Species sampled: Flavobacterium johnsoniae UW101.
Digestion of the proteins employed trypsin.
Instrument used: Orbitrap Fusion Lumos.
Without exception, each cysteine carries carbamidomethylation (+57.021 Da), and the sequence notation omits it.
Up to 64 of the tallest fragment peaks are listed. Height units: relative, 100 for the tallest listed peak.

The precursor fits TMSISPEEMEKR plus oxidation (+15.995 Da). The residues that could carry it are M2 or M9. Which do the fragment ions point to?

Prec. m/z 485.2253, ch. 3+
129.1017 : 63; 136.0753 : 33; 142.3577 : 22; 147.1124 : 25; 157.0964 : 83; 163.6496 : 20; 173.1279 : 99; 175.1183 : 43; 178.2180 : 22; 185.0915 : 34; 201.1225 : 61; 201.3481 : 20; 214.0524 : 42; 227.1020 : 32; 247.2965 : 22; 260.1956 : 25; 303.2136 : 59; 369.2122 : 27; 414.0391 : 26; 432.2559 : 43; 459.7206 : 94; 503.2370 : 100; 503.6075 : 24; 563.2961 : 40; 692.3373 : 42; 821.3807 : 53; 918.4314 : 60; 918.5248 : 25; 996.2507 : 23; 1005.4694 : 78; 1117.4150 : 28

Evidence: y7++ at 459.7206, y8++ at 503.2370 and y8 at 1005.4694. Fits M2. Does not fit M9. The modified residue is M2: TM(ox)SISPEEMEKR.

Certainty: 99%
Annotated peaks: 173.1279 internal-SI-CO, 175.1183 y1, 185.0915 b2-CH4SO, 201.1225 internal-SI, 227.1020 internal-PE, 303.2136 y2, 432.2559 y3, 459.7206 y7++, 503.2370 y8++, 563.2961 y4, 692.3373 y5, 821.3807 y6, 918.4314 y7, 1005.4694 y8